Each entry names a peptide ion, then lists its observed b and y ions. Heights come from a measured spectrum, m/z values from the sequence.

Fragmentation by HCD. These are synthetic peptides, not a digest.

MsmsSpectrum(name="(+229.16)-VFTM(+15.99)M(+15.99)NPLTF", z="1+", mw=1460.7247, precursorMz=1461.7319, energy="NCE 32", peaks=[(267.134, 6, "y2"), (329.239, 74, "b1"), (476.307, 78, "b2"), (477.271, 24, "y4"), (577.355, 100, "b3"), (591.314, 4, "y5"), (724.390, 54, "b4"), (871.426, 18, "b5"), (985.468, 48, "b6"), (1082.521, 6, "b7"), (1195.605, 12, "b8"), (1296.653, 10, "b9")])

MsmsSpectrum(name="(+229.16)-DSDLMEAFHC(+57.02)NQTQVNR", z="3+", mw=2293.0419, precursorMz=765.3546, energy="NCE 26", peaks=[(175.119, 22, "y1"), (289.162, 16, "y2"), (345.197, 8, "b1"), (388.230, 11, "y3"), (432.229, 2, "b2"), (510.238, 4, "y8²⁺"), (516.289, 12, "y4"), (547.256, 32, "b3"), (578.767, 99, "y9²⁺"), (617.337, 23, "y5"), (638.297, 45, "b9²⁺"), (652.302, 27, "y10²⁺"), (660.340, 34, "b4"), (687.820, 34, "y11²⁺"), (718.313, 30, "b10²⁺"), (745.395, 20, "y6"), (752.341, 6, "y12²⁺"), (775.334, 17, "b11²⁺"), (791.381, 34, "b5"), (817.862, 3, "y13²⁺"), (839.364, 24, "b12²⁺"), (859.438, 53, "y7"), (874.404, 20, "y14²⁺"), (889.887, 9, "b13²⁺"), (920.423, 45, "b6"), (931.917, 2, "y15²⁺"), (953.917, 17, "b14²⁺"), (975.433, 7, "y16²⁺"), (991.460, 68, "b7"), (1003.451, 15, "b15²⁺"), (1019.469, 100, "y8"), (1060.472, 12, "b16²⁺"), (1138.529, 62, "b8"), (1156.528, 41, "y9"), (1275.588, 3, "b9"), (1303.596, 9, "y10"), (1374.633, 5, "y11"), (1503.676, 1, "y12")])

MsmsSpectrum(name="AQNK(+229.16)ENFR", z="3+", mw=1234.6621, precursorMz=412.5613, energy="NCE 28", peaks=[(175.119, 16, "y1"), (200.103, 13, "b2"), (314.146, 1, "b3"), (322.187, 7, "y2"), (436.230, 11, "y3"), (461.769, 15, "y5²⁺"), (518.790, 100, "y6²⁺"), (565.273, 19, "y4"), (582.820, 6, "y7²⁺")])

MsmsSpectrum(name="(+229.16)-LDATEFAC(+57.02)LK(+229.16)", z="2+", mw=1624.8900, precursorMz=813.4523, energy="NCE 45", peaks=[(343.254, 28, "b1"), (376.276, 37, "y1"), (458.281, 100, "b2"), (489.360, 15, "y2"), (529.318, 27, "b3"), (630.366, 27, "b4"), (649.390, 17, "y3"), (720.428, 9, "y4"), (759.409, 51, "b5"), (867.496, 7, "y5"), (906.477, 21, "b6"), (977.514, 11, "b7"), (996.539, 3, "y6"), (1097.586, 2, "y7"), (1137.545, 4, "b8"), (1168.623, 2, "y8")])

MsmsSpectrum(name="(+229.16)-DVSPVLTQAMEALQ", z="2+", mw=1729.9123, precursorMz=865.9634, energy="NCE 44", peaks=[(147.076, 44, "y1"), (260.160, 11, "y2"), (345.197, 40, "b1"), (444.266, 25, "b2"), (531.298, 64, "b3"), (628.350, 8, "b4"), (727.419, 100, "b5"), (840.503, 32, "b6"), (941.551, 7, "b7")])

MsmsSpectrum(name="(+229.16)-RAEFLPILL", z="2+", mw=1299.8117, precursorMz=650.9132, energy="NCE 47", peaks=[(132.102, 10, "y1"), (245.186, 21, "y2"), (367.213, 91, "b4²⁺"), (386.271, 26, "b1"), (423.755, 100, "b5²⁺"), (457.308, 12, "b2"), (472.282, 95, "b6²⁺"), (528.824, 5, "b7²⁺"), (585.366, 7, "b8²⁺"), (586.351, 86, "b3"), (733.419, 84, "b4"), (846.503, 71, "b5"), (915.555, 2, "y8"), (943.556, 12, "b6"), (1056.640, 5, "b7")])

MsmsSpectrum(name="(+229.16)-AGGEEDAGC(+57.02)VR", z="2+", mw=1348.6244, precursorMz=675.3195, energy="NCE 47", peaks=[(175.119, 63, "y1"), (274.187, 13, "y2"), (301.207, 22, "b1"), (358.229, 11, "b2"), (415.250, 16, "b3"), (434.218, 4, "y3"), (491.239, 8, "y4"), (544.293, 31, "b4"), (562.277, 100, "y5"), (673.335, 17, "b5"), (677.304, 11, "y6"), (788.362, 67, "b6"), (806.346, 8, "y7"), (859.399, 12, "b7"), (916.421, 13, "b8"), (992.410, 3, "y9"), (1049.432, 10, "y10"), (1076.452, 3, "b9")])

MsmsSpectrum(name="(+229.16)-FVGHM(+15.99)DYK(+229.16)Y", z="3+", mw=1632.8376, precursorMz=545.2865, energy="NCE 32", peaks=[(182.081, 3, "y1"), (335.697, 47, "b4²⁺"), (409.218, 12, "y4²⁺"), (466.729, 19, "b6²⁺"), (476.307, 11, "b2"), (482.736, 2, "y5²⁺"), (533.328, 100, "b3"), (539.339, 44, "y2"), (548.260, 4, "b7²⁺"), (551.265, 3, "y6²⁺"), (670.387, 26, "b4"), (702.402, 42, "y3"), (817.429, 51, "y4"), (964.465, 6, "y5")])

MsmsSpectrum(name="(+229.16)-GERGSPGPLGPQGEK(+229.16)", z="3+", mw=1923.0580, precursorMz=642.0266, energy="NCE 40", peaks=[(286.671, 6, "b3²⁺"), (315.182, 4, "b4²⁺"), (345.703, 2, "y4²⁺"), (358.698, 15, "b5²⁺"), (376.276, 53, "y1"), (394.229, 21, "y5²⁺"), (407.224, 6, "b6²⁺"), (416.234, 10, "b2"), (422.740, 4, "y6²⁺"), (435.735, 33, "b7²⁺"), (484.262, 47, "b8²⁺"), (505.318, 21, "y2"), (527.808, 7, "y8²⁺"), (540.804, 26, "b9²⁺"), (556.319, 3, "y9²⁺"), (562.340, 100, "y3"), (569.314, 36, "b10²⁺"), (572.335, 6, "b3"), (604.845, 4, "y10²⁺"), (617.841, 5, "b11²⁺"), (629.357, 5, "b4"), (648.361, 1, "y11²⁺"), (681.870, 13, "b12²⁺"), (690.398, 35, "y4"), (710.381, 5, "b13²⁺"), (716.389, 12, "b5"), (754.923, 3, "y13²⁺"), (774.902, 8, "b14²⁺"), (787.451, 47, "y5"), (813.442, 3, "b6"), (844.473, 57, "y6"), (870.463, 38, "b7"), (957.557, 13, "y7"), (967.516, 8, "b8"), (1054.609, 10, "y8"), (1080.600, 16, "b9"), (1111.631, 6, "y9"), (1137.621, 23, "b10"), (1208.684, 7, "y10"), (1234.674, 1, "b11"), (1295.716, 1, "y11"), (1352.737, 2, "y12"), (1362.733, 3, "b12"), (1548.797, 2, "b14")])

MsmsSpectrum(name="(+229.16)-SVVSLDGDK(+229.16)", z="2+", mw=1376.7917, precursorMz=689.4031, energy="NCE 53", peaks=[(317.202, 100, "b1"), (376.276, 32, "y1"), (416.271, 49, "b2"), (491.303, 2, "y2"), (515.339, 21, "b3"), (548.324, 17, "y3"), (602.371, 9, "b4"), (663.351, 5, "y4"), (830.482, 1, "b6"), (863.467, 1, "y6")])

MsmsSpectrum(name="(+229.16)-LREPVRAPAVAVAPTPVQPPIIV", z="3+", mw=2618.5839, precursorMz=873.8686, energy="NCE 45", peaks=[(118.086, 1, "y1"), (231.170, 33, "y2"), (343.254, 15, "b1"), (441.307, 25, "y4"), (490.814, 12, "b6²⁺"), (499.355, 19, "b2"), (526.332, 5, "b7²⁺"), (538.360, 100, "y5"), (610.377, 15, "b9²⁺"), (628.398, 16, "b3"), (659.911, 24, "b10²⁺"), (666.419, 2, "y6"), (695.430, 58, "b11²⁺"), (744.964, 72, "b12²⁺"), (780.483, 77, "b13²⁺"), (824.519, 4, "b5"), (829.009, 12, "b14²⁺"), (879.533, 26, "b15²⁺"), (898.543, 2, "y18²⁺"), (928.059, 10, "b16²⁺"), (963.587, 54, "y9"), (977.594, 14, "b17²⁺"), (980.620, 3, "b6"), (1041.623, 7, "b18²⁺"), (1301.783, 4, "y13"), (1389.853, 3, "b11"), (1471.888, 7, "y15"), (1559.958, 4, "b13")])

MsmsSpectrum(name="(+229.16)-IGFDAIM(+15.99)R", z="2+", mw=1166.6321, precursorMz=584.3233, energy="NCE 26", peaks=[(175.119, 23, "y1"), (343.254, 22, "b1"), (400.276, 3, "b2"), (506.276, 62, "y4"), (547.344, 3, "b3"), (662.371, 100, "b4"), (733.408, 21, "b5"), (768.371, 3, "y6"), (825.392, 15, "y7"), (846.492, 32, "b6"), (993.528, 12, "b7")])

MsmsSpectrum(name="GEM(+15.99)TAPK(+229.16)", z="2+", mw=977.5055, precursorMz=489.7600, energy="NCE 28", peaks=[(187.071, 1, "b2"), (334.107, 7, "b3"), (376.276, 3, "y1"), (396.728, 5, "y5²⁺"), (435.154, 4, "b4"), (473.328, 100, "y2"), (506.192, 9, "b5"), (544.366, 9, "y3"), (645.413, 8, "y4")])